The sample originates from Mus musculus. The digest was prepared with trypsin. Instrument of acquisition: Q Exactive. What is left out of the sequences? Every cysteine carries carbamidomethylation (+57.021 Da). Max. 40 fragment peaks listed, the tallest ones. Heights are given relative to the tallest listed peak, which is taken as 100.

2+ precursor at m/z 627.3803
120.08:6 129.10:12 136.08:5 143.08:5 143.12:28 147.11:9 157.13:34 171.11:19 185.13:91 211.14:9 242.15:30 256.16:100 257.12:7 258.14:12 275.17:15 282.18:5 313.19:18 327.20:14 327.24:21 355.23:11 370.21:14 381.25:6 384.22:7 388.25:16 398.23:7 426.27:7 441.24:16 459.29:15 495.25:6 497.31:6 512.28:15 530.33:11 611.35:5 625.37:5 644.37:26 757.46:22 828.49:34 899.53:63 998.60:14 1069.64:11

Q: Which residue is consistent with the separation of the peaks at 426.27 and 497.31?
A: The match is alanine (A): gap 71.04, residue mass 71.04.

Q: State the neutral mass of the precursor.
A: 1252.746 Da, where the mass equals 2 times (m/z − 1.00728).

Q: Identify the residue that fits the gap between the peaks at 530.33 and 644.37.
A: The distance between the peaks is 114.04, which fits the residue mass of asparagine (N), 114.04.

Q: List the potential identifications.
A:
- LAAVAAINAAIQK, probability 99%

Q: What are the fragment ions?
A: y1 147.11, y2 275.17, y3 388.25, y4 459.29, y5 530.33, y6 644.37, y7 757.46, y8 828.49, y9 899.53, y10 998.60, y11 1069.64, b2 185.13, b3 256.16, b4 355.23, b5 426.27, b6 497.31, y1-18 129.10, y2-17 258.14, a2 157.13, a4 327.24, int AA 143.08, int AV-28 143.12, int AV 171.11, int IQ 242.15, int NAA 257.12, int AIQ 313.19, int AAIN 370.21, int AAIQ 384.22

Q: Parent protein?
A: Ras GTPase-activating-like protein IQGAP1 (Iqgap1, Q9JKF1), residues 389 to 401.

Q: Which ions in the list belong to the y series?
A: y1, y2, y3, y4, y5, y6, y7, y8, y9, y10 and y11.

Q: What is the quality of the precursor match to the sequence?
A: The calculated m/z is 627.3824, so the error is -3.4 ppm.